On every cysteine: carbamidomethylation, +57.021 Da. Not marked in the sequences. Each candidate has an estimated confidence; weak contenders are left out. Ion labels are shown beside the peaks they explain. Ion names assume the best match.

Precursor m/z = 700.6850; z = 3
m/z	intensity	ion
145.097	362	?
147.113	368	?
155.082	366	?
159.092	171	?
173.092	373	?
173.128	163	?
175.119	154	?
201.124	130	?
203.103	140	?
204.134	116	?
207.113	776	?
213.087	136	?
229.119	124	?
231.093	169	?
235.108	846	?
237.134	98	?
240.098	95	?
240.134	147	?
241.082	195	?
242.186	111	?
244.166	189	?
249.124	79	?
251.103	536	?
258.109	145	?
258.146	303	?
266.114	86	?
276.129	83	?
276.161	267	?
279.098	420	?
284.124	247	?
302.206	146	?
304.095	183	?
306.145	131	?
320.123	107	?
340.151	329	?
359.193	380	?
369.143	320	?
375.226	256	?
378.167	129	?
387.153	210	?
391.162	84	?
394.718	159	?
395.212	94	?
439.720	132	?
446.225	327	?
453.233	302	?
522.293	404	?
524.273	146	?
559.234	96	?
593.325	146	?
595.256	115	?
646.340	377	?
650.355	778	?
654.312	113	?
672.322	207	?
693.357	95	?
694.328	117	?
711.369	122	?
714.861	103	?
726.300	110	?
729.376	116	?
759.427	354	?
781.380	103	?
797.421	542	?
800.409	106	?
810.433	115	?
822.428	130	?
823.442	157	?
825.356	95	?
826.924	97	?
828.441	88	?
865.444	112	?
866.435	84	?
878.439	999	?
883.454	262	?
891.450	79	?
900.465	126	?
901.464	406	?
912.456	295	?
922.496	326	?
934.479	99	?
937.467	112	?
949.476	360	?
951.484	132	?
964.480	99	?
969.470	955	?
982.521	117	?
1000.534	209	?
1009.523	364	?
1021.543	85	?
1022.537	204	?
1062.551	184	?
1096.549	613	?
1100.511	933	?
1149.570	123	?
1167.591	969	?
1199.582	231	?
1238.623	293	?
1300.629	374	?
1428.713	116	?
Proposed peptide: unidentified

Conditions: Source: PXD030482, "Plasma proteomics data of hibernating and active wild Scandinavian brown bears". The analysed material came from Ursus arctos arctos. The sample: material: blood plasma (EDTA); extract: 50K MWCO filter permeate. Peptides were generated by digestion with trypsin. Fragment spectra were generated by HCD and measured on Q Exactive HF.